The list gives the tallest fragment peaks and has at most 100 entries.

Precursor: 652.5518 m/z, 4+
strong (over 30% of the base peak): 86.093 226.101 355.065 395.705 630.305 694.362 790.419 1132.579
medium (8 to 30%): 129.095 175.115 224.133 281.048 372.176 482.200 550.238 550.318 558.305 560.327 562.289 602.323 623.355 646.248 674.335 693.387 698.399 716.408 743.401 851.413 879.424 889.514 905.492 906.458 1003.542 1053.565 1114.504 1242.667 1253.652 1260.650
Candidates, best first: {"EEC(cam)NLWTEVWQENVPGSFGGIR": "tentative"}
Observed mass: 2606.178 Da
Fragment matches:
y8	790.42
y11	1132.58
b5	646.25
y16-H2O 2+	879.42
y10	1003.54
y12	1260.65

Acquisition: Source organism: Homo sapiens. The sample: strain: induced pluripotent stem cell line 606A1, passage 46; material: cell lysate. Protein cleavage by trypsin. These spectra were measured on TripleTOF 5600.